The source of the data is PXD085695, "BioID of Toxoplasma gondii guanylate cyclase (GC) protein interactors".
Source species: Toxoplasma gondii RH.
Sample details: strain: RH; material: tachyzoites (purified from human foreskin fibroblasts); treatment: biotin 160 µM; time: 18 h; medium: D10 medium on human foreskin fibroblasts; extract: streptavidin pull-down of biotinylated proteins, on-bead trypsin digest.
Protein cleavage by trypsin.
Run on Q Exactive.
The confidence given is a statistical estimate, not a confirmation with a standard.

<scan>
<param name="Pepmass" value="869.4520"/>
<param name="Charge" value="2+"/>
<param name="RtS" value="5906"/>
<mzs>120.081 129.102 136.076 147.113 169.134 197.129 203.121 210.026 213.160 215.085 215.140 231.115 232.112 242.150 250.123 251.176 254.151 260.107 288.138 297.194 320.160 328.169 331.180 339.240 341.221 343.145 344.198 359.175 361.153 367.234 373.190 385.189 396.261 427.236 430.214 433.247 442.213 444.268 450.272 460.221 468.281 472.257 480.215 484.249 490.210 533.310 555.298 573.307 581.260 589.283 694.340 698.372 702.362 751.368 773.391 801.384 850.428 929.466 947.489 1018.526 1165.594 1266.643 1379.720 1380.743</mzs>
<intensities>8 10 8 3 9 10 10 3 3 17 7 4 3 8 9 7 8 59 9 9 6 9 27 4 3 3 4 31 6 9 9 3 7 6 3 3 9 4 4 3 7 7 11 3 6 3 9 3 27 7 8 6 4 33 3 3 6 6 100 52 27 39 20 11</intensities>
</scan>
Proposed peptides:
* AGMVLTFAPVGLTTECK: confident
Modifications: none | Formula: C77H128N18O23S2 | Monoisotopic mass: 1736.8841 Da | Share of listed intensity explained: 78% | Bonds covered: 13 of 16 | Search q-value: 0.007 | Species: Toxoplasma gondii
Interpreted peaks:
- 147.11: y1
- 250.12: y2
- 480.22: y4
- 581.26: y5
- 694.34: y6
- 751.37: y7
- 850.43: y8
- 947.49: y9
- 1018.53: y10
- 1165.59: y11
- 1266.64: y12
- 1379.72: y13
- 260.11: b3
- 359.18: b4
- 472.26: b5
- 573.31: b6
- 129.10: y1-H2O
- 361.15: y3-H2O
- 555.30: b6-H2O
- 702.36: b7-H2O
- 232.11: a3
- 331.18: a4
- 444.27: a5
- 169.13: internal PV-CO
- 197.13: internal PV
- 203.12: internal MV-CO
- 213.16: internal VL
- 215.14: internal LT
- 231.12: internal MV
- 254.15: internal PVG
- 288.14: internal GMV
- 320.16: internal TFA
- 344.20: internal MVL
- 367.23: internal PVGL
- 433.25: internal LTFA
- 468.28: internal PVGLT
- 120.08: imm(F)